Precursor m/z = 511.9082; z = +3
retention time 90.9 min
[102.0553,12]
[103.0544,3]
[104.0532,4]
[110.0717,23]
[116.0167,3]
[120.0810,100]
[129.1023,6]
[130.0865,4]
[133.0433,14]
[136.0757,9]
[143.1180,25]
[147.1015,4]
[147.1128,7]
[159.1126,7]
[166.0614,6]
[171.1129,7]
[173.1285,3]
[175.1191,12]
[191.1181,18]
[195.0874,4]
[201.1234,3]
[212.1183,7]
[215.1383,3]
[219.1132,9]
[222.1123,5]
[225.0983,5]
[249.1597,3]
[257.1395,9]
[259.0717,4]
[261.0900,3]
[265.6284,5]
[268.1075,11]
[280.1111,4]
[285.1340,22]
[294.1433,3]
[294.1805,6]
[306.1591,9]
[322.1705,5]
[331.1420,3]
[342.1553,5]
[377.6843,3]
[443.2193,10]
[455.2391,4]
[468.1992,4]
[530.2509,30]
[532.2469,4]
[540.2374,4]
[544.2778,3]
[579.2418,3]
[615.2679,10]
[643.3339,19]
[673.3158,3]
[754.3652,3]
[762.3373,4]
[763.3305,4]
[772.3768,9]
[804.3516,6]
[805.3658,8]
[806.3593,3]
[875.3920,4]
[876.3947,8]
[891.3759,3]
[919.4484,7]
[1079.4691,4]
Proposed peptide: FHGLC[Carbamidomethyl]FELSHMR
Certainty: very strong
Runners-up: none
Mods: carbamidomethylation on C5; Monoisotopic mass: 1532.7017 Da; Precursor mass error: +0.7 ppm; Intensity explained: 70%; Bonds covered: 10 of 11; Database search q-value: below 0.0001; Protein: AAA+ ATPase domain-containing protein (CHLRE_14g627576v5, A0A2K3CYE9); Residues: 287-298; Residues the ladder does not order: F1-H2
Marked peaks: 175.1191: y1; 306.1591: y2; 443.2193: y3; 222.1123: y3++; 530.2509: y4; 265.6284: y4++; 643.3339: y5; 322.1705: y5++; 772.3768: y6; 919.4484: y7; 1079.4691: y8; 540.2374: y8++; 285.1340: b2; 342.1553: b3; 455.2391: b4; 615.2679: b5; 762.3373: b6; 891.3759: b7; 754.3652: y6-H2O; 377.6843: y6-H2O++; 257.1395: a2; 143.1180: internal GL-CO; 171.1129: internal GL; 173.1285: internal LS-CO; 195.0874: internal HG; 201.1234: internal LS; 225.0983: internal SH; 331.1420: internal GLC[Carbamidomethyl]; 468.1992: internal HGLC[Carbamidomethyl]; 102.0553: imm E; 104.0532: imm M; 110.0717: imm H; 120.0810: imm F; 133.0433: imm C(cam)

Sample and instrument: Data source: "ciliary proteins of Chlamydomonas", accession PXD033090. Source organism: Chlamydomonas reinhardtii. Recorded for this sample: strain: 21gr (CC-1690, mt+); genotype: wild type; material: cilia. The proteins were cleaved with trypsin. How were the spectra acquired? On Q Exactive HF, using HCD.